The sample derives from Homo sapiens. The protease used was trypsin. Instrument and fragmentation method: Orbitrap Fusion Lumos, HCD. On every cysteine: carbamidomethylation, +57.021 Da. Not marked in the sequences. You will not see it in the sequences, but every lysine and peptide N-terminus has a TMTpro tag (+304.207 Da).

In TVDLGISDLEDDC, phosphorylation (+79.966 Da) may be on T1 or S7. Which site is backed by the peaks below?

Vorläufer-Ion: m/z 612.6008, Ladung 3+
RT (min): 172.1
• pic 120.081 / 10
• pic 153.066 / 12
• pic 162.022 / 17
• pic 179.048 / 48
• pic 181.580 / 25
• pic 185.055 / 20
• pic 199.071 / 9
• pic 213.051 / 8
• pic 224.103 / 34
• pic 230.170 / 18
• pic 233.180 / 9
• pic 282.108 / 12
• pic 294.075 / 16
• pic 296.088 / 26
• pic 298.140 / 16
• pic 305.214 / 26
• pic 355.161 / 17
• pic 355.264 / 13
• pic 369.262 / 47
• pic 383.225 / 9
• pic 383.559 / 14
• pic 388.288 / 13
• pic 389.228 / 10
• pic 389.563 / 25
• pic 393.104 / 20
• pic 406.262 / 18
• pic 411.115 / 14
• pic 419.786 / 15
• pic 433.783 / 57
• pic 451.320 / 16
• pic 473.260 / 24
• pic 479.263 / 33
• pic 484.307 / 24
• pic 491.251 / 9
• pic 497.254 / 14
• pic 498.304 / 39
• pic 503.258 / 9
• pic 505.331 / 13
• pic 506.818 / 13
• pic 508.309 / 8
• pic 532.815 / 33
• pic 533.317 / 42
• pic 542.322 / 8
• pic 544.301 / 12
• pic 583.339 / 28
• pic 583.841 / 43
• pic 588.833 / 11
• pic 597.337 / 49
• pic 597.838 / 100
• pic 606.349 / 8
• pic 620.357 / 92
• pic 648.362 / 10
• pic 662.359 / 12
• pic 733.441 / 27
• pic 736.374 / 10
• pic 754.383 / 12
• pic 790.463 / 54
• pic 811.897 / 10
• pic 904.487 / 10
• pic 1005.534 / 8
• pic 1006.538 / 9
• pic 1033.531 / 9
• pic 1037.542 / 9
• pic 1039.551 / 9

TVDLGIS[Phospho]DLEDDC, with S7 as the site. Placement on S7 fits b3 at 620.357, b4 at 733.441 and b5 at 790.463; placement on T1 does not.

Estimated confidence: confident
Matched peaks:
179.048	y1
294.075	y2
305.214	whole tag
406.262	b1
505.331	b2
620.357	b3
733.441	b4
790.463	b5